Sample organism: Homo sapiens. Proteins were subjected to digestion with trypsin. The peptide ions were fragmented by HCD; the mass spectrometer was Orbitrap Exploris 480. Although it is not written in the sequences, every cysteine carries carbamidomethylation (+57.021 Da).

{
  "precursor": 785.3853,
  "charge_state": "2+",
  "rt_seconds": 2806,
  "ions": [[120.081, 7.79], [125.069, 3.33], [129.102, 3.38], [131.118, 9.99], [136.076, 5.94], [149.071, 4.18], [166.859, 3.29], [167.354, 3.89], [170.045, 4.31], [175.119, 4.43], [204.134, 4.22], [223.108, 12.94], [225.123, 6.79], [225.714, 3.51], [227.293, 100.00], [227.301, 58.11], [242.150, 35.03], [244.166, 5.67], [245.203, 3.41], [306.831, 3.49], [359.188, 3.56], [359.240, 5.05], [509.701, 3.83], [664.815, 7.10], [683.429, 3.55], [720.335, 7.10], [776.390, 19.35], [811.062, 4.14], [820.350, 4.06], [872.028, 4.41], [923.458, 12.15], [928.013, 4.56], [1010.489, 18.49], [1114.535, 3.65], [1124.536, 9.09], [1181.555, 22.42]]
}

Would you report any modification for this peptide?
No, none.

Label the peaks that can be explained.
120.081 is F immonium | 175.119 is y1 | 225.123 is b2-17 | 242.150 is b2 | 359.240 is y3 | 664.815 is y12^2+ | 720.335 is y13-17^2+ | 776.390 is y7 | 923.458 is y8 | 1010.489 is y9 | 1124.536 is y10 | 1181.555 is y11

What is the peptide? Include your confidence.
* IQFGNSFSNSEALR (confidence 99%)

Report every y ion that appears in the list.
y1, y3, y7, y8, y9, y10, y11 and y12.

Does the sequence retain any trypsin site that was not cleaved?
Count: 0.